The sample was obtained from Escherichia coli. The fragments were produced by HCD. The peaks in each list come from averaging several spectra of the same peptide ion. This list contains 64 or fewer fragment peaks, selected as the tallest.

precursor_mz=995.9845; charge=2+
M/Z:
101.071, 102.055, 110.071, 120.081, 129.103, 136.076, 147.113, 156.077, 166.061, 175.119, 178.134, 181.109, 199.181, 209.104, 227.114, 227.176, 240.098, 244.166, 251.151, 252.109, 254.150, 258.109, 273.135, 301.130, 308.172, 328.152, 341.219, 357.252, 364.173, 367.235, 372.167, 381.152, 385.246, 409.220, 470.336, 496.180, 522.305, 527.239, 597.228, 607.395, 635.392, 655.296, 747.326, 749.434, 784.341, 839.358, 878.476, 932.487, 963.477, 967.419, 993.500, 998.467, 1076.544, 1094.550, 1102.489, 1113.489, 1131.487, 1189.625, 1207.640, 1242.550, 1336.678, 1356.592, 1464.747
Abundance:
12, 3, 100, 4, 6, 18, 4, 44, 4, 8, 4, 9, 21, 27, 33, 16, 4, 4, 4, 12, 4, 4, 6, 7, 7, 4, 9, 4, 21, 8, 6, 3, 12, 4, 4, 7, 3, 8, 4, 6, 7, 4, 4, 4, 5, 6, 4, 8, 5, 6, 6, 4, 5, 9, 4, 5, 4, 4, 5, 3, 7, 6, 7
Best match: LLTGIHNEDTIEQYHAH, 99%
Modifications: none; Elemental formula: C87H131N25O29; Monoisotopic mass: 1989.9545 Da; From protein: Argininosuccinate synthase (argG, P0A6E4); Position in protein: 307-323; Order not fixed by the main ion series: T3-G4
Peak assignments: 101.07 is imm Q, 102.06 is imm E, 110.07 is imm H, 136.08 is imm Y, 156.08 is y1, 199.18 is a2, 209.10 is y2-H2O, 227.11 is y2, 227.18 is b2, 240.10 is int(EQ-H2O), 251.15 is int(IH), 252.11 is int(HN), 258.11 is int(EQ), 273.14 is int(YH-CO), 301.13 is int(YH), 308.17 is int(GIH), 357.25 is a4, 364.17 is y3, 367.24 is b4-H2O, 372.17 is int(YHA), 381.15 is int(HNE), 385.25 is b4, 409.22 is int(TGIH), 496.18 is int(HNED), 527.24 is y4, 607.40 is a6, 635.39 is b6, 655.30 is y5, 747.33 is y12++, 749.43 is b7, 784.34 is y6, 878.48 is b8, 993.50 is b9, 998.47 is y8, 1076.54 is b10-H2O, 1094.55 is b10, 1113.49 is y9, 1189.63 is b11-H2O, 1207.64 is b11, 1242.55 is y10, 1336.68 is b12, 1356.59 is y11, 1464.75 is b13